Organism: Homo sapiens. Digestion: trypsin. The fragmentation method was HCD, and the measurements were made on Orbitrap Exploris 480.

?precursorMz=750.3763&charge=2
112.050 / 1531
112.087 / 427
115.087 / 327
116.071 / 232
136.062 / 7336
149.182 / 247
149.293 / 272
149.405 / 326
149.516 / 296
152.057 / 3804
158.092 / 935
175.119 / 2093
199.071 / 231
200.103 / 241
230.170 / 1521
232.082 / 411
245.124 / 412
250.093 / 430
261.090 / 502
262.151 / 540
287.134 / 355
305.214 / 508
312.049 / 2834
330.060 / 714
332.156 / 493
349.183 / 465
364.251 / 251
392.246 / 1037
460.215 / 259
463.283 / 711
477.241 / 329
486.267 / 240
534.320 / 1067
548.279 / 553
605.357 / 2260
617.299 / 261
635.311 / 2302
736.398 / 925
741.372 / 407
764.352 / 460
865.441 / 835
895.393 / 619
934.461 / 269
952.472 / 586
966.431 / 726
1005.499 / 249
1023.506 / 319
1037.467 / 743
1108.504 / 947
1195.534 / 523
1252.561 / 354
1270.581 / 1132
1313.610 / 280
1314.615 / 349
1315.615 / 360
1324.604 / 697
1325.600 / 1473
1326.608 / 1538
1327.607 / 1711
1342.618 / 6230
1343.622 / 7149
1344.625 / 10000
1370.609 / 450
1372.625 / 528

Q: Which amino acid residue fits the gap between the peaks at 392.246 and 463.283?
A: Gap: 71.037 | Match: alanine (A) | Residue mass: 71.037

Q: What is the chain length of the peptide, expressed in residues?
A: Number of residues: 12.

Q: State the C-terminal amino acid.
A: That is arginine (R).

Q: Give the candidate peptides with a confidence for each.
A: [TMTpro]-SAAAMESAQSSR
Probability correct: 0.99

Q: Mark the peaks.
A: 112.087 = imm. R-17, 158.092 = y(1)-17, 175.119 = y(1), 245.124 = y(2)-17, 262.151 = y(2), 287.134 = int SAQ, 305.214 = intact tag, 332.156 = y(3)-17, 349.183 = y(3), 364.251 = a(1), 392.246 = b(1), 460.215 = y(4)-17, 463.283 = b(2), 477.241 = y(4), 534.320 = b(3), 548.279 = y(5), 605.357 = b(4), 617.299 = y(6)-18, 635.311 = y(6), 736.398 = b(5), 741.372 = prec-18(2+), 764.352 = y(7), 865.441 = b(6), 895.393 = y(8), 934.461 = b(7)-18, 952.472 = b(7), 966.431 = y(9), 1005.499 = b(8)-18, 1023.506 = b(8), 1037.467 = y(10), 1108.504 = y(11)

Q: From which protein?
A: DNA-binding protein RFX5 (RFX5, P48382), residues 486 to 497.

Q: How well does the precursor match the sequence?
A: That is an error of +0.7 ppm, since the calculated m/z is 750.3758.

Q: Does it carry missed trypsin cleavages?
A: None.

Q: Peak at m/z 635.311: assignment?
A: m/z 635.311 is y(6): the last 6 residues (SAQSSR), charge 1+.